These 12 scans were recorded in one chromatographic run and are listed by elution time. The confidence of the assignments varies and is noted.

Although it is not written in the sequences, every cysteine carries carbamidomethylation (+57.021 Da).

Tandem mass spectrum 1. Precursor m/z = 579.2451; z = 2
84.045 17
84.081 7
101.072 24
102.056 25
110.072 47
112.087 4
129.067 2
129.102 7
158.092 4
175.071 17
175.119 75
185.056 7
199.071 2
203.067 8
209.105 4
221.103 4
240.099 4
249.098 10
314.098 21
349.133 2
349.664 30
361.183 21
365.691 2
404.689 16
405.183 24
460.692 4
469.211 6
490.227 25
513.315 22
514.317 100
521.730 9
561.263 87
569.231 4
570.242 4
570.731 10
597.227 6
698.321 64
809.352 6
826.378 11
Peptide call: DSEQHAEADR
P(correct): 99%
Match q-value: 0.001; Precursor neutral mass: 1156.476 Da
What each peak is: immonium E-18 = 84.045 | immonium Q = 101.072 | immonium E = 102.056 | immonium H = 110.072 | immonium R-17 = 112.087 | y1-17 = 158.092 | a2 = 175.071 | y1 = 175.119 | b2-18 = 185.056 | b2 = 203.067 | internal-HA = 209.105 | b3-18 = 314.098 | y6^2 = 349.664 | y3 = 361.183 | y7-18^2 = 404.689 | y7-17^2 = 405.183 | y8-18^2 = 469.211 | y4 = 490.227 | y9^2 = 521.730 | y5 = 561.263 | a5 = 569.231 | prec-18^2 = 570.242 | prec-17^2 = 570.731 | b5 = 597.227 | y6 = 698.321 | y7-17 = 809.352 | y7 = 826.378

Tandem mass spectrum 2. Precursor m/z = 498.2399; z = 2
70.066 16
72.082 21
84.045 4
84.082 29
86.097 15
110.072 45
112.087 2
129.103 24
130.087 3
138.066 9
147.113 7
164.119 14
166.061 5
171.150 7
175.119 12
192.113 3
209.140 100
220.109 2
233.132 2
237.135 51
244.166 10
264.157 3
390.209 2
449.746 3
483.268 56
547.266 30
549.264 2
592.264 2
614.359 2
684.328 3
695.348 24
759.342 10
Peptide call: HVPDPQM[Oxidation]R
P(correct): 40%
Precursor neutral mass: 994.465 Da
What each peak is: immonium P = 70.066 | immonium V = 72.082 | immonium Q-17 = 84.045 | immonium H = 110.072 | immonium R-17 = 112.087 | y1 = 175.119 | a2 = 209.140 | b2 = 237.135 | y4-64 = 483.268 | y4 = 547.266 | y6-64 = 695.348 | y6 = 759.342

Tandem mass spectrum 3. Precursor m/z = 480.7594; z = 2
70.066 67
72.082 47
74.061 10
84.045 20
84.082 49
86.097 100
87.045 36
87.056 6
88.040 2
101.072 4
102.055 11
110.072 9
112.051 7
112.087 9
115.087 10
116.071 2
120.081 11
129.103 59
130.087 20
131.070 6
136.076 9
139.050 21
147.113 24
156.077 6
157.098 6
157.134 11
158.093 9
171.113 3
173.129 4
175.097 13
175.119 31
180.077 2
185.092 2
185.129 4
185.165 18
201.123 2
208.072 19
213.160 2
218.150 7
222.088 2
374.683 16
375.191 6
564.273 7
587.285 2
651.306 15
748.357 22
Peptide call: no peptide assigned
Precursor neutral mass: 959.504 Da

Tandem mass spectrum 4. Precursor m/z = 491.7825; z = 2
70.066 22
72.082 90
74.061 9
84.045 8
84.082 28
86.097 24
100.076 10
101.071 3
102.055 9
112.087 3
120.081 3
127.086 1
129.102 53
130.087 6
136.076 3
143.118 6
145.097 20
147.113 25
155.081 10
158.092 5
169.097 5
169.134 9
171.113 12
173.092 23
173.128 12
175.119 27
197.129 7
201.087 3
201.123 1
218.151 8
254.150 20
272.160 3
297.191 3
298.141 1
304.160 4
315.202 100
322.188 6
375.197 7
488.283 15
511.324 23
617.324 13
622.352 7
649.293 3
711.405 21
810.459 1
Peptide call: ATVAEPVPAK
P(correct): 95%
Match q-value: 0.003; Organism: Leishmania mexicana; Precursor neutral mass: 981.550 Da
What each peak is: immonium P = 70.066 | immonium V = 72.082 | immonium T = 74.061 | immonium E-18 = 84.045 | immonium K-17 = 84.082 | immonium E = 102.055 | y1-18 = 129.102 | y1-17 = 130.087 | internal-VA-28 = 143.118 | a2 = 145.097 | y1 = 147.113 | b2-18 = 155.081 | internal-PA = 169.097 | internal-PV-28 = 169.134 | internal-VA = 171.113 | b2 = 173.092 | internal-PV = 197.129 | internal-AE = 201.087 | y2-17 = 201.123 | y2 = 218.151 | b3-18 = 254.150 | b3 = 272.160 | y3-18 = 297.191 | internal-AEP = 298.141 | y3 = 315.202 | y5 = 511.324 | y6-18 = 622.352 | y7 = 711.405

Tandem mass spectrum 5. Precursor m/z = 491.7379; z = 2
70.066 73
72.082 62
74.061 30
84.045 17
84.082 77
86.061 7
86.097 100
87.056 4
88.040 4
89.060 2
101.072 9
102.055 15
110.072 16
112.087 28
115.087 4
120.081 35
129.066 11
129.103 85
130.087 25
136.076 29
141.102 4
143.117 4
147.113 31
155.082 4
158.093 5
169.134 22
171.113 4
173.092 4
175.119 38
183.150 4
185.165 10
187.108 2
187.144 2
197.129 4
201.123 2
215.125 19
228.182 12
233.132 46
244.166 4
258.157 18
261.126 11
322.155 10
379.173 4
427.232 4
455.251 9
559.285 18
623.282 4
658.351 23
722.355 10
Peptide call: unknown
Precursor neutral mass: 981.461 Da

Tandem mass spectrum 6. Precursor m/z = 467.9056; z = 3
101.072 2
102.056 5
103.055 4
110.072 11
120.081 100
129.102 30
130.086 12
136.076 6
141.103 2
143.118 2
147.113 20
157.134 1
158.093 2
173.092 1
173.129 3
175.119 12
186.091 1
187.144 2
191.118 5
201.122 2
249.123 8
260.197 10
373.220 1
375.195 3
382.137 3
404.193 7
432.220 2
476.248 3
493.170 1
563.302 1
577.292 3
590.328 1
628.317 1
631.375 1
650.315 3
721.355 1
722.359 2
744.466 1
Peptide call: FEDEHIQKDIK
P(correct): 98%
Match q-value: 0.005; Precursor neutral mass: 1400.695 Da
What each peak is: immonium Q = 101.072 | immonium E = 102.056 | immonium H = 110.072 | immonium F = 120.081 | y1-18 = 129.102 | y1-17 = 130.086 | y1 = 147.113 | a2 = 249.123 | y2 = 260.197 | internal-DEH = 382.137 | y9^2 = 563.302 | y5 = 631.375 | y6 = 744.466

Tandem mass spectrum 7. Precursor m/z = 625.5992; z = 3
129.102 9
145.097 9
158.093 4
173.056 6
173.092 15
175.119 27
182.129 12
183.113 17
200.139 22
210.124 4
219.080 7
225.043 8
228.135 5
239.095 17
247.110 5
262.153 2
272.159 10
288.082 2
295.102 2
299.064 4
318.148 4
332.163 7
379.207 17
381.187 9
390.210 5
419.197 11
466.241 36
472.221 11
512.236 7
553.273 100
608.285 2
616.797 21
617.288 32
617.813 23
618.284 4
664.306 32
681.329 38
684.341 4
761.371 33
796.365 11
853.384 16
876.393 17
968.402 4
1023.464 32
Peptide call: TAVM[Oxidation]ATSGGDDGDQSSGFR
P(correct): 99%
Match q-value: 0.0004; Organism: Leishmania mexicana; Precursor neutral mass: 1873.776 Da
What each peak is: a2 = 145.097 | y1-17 = 158.093 | internal-GD = 173.056 | b2 = 173.092 | y1 = 175.119 | internal-M[Oxidation]A = 219.080 | internal-VM[Oxidation] = 247.110 | b3 = 272.159 | internal-GDD = 288.082 | internal-AVM[Oxidation] = 318.148 | y6-18^2 = 332.163 | y3 = 379.207 | b4 = 419.197 | y4 = 466.241 | b5-18 = 472.221 | y5 = 553.273 | y6-17 = 664.306 | y6 = 681.329 | y7 = 796.365 | y8 = 853.384 | y9 = 968.402

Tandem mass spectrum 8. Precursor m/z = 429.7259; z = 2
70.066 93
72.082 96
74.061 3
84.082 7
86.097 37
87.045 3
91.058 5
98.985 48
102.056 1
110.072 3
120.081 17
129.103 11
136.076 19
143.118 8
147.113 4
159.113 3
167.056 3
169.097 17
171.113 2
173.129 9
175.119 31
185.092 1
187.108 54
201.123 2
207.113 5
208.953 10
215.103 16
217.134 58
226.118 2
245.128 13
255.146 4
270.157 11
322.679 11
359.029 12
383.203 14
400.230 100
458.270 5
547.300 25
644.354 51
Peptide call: VDPFPQR
P(correct): 55%
Precursor neutral mass: 857.437 Da
What each peak is: immonium P = 70.066 | immonium V = 72.082 | immonium F = 120.081 | y1 = 175.119 | a2 = 187.108 | b2 = 215.103 | internal-PF-28 = 217.134 | internal-PQ = 226.118 | internal-PF = 245.128 | y5^2 = 322.679 | y3-17 = 383.203 | y3 = 400.230 | y4 = 547.300 | y5 = 644.354

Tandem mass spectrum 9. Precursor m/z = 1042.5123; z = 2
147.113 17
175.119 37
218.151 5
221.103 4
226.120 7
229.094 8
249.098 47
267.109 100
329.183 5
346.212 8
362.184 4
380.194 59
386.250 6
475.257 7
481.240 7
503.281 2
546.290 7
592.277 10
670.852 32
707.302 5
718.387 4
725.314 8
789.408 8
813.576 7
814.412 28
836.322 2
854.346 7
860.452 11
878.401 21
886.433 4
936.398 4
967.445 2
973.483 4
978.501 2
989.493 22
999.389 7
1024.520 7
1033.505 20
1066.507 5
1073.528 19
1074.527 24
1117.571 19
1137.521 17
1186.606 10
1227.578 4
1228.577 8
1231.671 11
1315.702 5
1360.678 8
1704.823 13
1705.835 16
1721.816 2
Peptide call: EHITEDELKEAAATAEQAK
P(correct): 99%
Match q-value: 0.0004; Organism: Leishmania mexicana; Precursor neutral mass: 2083.010 Da
What each peak is: y1 = 147.113 | y2 = 218.151 | b2-18 = 249.098 | b2 = 267.109 | y3-17 = 329.183 | y3 = 346.212 | b3-18 = 362.184 | b3 = 380.194 | y4 = 475.257 | b4 = 481.240 | y5 = 546.290 | b5-18 = 592.277 | b6-18 = 707.302 | b6 = 725.314 | y8 = 789.408 | b7 = 854.346 | y9 = 860.452 | b8 = 967.445 | y10 = 989.493 | prec-18^2 = 1033.505 | y11 = 1117.571 | y16 = 1704.823 | y16 isotope = 1705.835 | b16-17 = 1721.816

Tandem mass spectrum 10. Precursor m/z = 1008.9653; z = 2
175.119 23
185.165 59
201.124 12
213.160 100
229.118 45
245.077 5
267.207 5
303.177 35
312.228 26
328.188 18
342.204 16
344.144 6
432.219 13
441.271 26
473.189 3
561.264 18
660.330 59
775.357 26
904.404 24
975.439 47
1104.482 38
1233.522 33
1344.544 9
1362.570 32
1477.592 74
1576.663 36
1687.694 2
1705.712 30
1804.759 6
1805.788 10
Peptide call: VLVEVDEEEAEDVEEQR
P(correct): 99%
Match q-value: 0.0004; Organism: Leishmania mexicana; Precursor neutral mass: 2015.916 Da
What each peak is: y1 = 175.119 | a2 = 185.165 | internal-VE-28 = 201.124 | b2 = 213.160 | internal-VE = 229.118 | internal-DE = 245.077 | y2 = 303.177 | b3 = 312.228 | internal-VEV = 328.188 | internal-LVE = 342.204 | internal-EVD = 344.144 | y3 = 432.219 | b4 = 441.271 | internal-EVDE = 473.189 | y4 = 561.264 | y5 = 660.330 | y6 = 775.357 | y7 = 904.404 | y8 = 975.439 | y9 = 1104.482 | y10 = 1233.522 | y11-18 = 1344.544 | y11 = 1362.570 | y12 = 1477.592 | y13 = 1576.663 | y14-18 = 1687.694 | y14 = 1705.712 | y15 = 1804.759

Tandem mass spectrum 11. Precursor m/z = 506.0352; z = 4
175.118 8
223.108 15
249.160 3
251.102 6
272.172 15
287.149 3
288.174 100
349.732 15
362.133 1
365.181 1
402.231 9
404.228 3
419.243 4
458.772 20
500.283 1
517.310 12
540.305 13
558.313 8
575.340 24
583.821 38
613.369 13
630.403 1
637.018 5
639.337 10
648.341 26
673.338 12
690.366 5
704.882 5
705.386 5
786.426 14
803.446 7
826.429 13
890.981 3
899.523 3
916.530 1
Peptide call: IKKNELESYILDFRPR
P(correct): 99%
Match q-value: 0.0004; Organism: Leishmania mexicana; Precursor neutral mass: 2020.112 Da
What each peak is: y1 = 175.118 | internal-SY-28 = 223.108 | internal-SY = 251.102 | y2 = 272.172 | y4^2 = 288.174 | y6^2 = 402.231 | b7-18^2 = 419.243 | y7^2 = 458.772 | internal-KKNE = 500.283 | y8^2 = 540.305 | y4-17 = 558.313 | y4 = 575.340 | y9^2 = 583.821 | b5 = 613.369 | y10-18^2 = 639.337 | y10^2 = 648.341 | y5-17 = 673.338 | y5 = 690.366 | y11^2 = 704.882 | y11^2 isotope = 705.386 | y6-17 = 786.426 | y6 = 803.446 | y13^2 = 826.429 | y7-17 = 899.523 | y7 = 916.530

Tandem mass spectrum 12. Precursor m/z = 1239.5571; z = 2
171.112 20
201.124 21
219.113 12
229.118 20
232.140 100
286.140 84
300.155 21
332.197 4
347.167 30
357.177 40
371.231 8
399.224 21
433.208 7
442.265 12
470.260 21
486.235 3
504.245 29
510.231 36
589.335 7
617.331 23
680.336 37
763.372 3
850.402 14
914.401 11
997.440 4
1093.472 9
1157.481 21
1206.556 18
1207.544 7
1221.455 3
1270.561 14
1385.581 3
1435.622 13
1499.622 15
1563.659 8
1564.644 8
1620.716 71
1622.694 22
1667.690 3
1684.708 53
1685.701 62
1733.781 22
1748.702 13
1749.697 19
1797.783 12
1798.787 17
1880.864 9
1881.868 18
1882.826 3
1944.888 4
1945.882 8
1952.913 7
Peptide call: GIDIAFLGQNDLCM[Oxidation]SM[Oxidation]GLYDGR
P(correct): 99%
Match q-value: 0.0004; Organism: Leishmania mexicana; Precursor neutral mass: 2477.100 Da
What each peak is: b2 = 171.112 | y2 = 232.140 | b3 = 286.140 | internal-DIA = 300.155 | internal-IAF = 332.197 | y3 = 347.167 | a4 = 371.231 | b4 = 399.224 | a5 = 442.265 | b5 = 470.260 | y4 = 510.231 | a6 = 589.335 | b6 = 617.331 | y6 = 680.336 | y7-64 = 763.372 | y8-64 = 850.402 | y8 = 914.401 | y9-64 = 997.440 | y11-64 = 1270.561 | y12-64 = 1385.581 | y13-64 = 1499.622 | y15-64 = 1684.708 | y15-64 isotope = 1685.701 | y15 = 1748.702 | y15 isotope = 1749.697 | y16-64 = 1797.783 | b16 = 1798.787

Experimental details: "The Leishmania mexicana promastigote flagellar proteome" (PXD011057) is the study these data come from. The origin of the sample is Leishmania mexicana MHOM/GT/2001/U1103. Conditions of this sample: run type: fraction series; time: promastigote stage; material: deflagellated cell bodies; extract: detergent-soluble (1% octylglucoside supernatant); fraction: gel slice 3. Proteolytic enzyme: trypsin. Instrument used: Q Exactive.